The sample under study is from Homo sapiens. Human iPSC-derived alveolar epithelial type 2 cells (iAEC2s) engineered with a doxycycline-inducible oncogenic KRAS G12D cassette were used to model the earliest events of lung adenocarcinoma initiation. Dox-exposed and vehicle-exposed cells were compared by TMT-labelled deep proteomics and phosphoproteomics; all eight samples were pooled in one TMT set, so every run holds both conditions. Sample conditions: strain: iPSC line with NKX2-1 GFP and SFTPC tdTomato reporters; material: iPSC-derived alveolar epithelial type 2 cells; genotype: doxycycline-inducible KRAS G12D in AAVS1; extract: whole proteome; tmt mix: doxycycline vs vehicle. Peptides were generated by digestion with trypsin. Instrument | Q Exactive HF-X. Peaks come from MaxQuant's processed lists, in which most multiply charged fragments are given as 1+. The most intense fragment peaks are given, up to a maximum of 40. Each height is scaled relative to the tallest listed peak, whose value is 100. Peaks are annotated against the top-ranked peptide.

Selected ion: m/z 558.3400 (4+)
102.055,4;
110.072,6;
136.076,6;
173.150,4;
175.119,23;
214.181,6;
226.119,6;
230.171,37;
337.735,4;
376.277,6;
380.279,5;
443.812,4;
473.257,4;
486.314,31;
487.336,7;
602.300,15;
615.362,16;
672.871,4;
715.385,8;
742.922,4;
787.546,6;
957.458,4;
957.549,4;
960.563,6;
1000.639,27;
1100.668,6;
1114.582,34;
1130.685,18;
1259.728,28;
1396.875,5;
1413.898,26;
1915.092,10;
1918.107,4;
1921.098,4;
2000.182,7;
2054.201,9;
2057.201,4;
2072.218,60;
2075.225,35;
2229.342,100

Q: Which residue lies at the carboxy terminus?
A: Arginine, R.

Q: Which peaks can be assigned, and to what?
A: 102.055 (imm E), 175.119 (y1), 230.171 (intact tag), 337.735 (b2^2), 443.812 (b4^2), 486.314 (y6^2), 615.362 (y8^2), 672.871 (y9^2), 742.922 (b9^2), 787.546 (b3), 1100.668 (y7), 1130.685 (b6), 1259.728 (b7)

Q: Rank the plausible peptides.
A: [TMT6plex]-SK[TMT6plex]LVDEEPQLTK[TMT6plex]R, 0.99

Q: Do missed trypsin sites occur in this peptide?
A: It contains 2, located after K2 and K12.

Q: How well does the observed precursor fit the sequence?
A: The theoretical value, m/z 558.3398, yields a relative error of +0.3 ppm.

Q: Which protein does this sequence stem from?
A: ATP-binding cassette sub-family F member 2 (ABCF2, Q9UG63), residues 607 to 619.

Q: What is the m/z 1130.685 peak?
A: Peak m/z 1130.685 -> b6: the first 6 residues (SKLVDE), charge 1+.